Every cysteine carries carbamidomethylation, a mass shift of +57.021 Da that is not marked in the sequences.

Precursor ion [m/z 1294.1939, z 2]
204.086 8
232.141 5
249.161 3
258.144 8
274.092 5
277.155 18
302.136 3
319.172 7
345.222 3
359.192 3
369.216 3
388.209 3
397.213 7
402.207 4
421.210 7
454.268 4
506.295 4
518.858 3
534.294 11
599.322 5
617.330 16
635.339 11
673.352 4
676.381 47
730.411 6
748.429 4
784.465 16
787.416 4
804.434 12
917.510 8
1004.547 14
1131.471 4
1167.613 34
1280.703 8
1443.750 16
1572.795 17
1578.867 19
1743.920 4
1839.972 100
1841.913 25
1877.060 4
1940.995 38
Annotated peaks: 232.141 [y2], 249.161 [a2], 258.144 [internal ISG], 277.155 [b2], 319.172 [y3], 359.192 [internal SGLT], 421.210 [internal YISG], 506.295 [a5], 534.294 [b5], 673.352 [internal PGLEYI], 676.381 [y6], 730.411 [b7-18], 748.429 [b7], 787.416 [y7-17], 804.434 [y7], 917.510 [y8], 1004.547 [y9], 1167.613 [y10], 1280.703 [y11], 1443.750 [y12], 1572.795 [y13], 1839.972 [y16], 1940.995 [y17]
Sequence: IYISGLTPGLEYIYSLQPLFSGR 99%
Mods: none
Calculated mass: 2586.3734 Da
Bond coverage: 14 of 22
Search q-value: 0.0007
Precursor neutral mass: 2586.373 Da
Residues the ladder does not order: I1-Y2, I3-G5, P8-L10, P18-F20, G22-R23

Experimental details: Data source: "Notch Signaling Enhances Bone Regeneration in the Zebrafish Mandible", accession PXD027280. The specimen is from Danio rerio. Sample conditions: material: regenerating mandible tissue. Digestion enzyme: trypsin. Data were collected on Q Exactive HF. Multiply charged fragments may be listed at their singly charged m/z, since the data were charge-deconvoluted.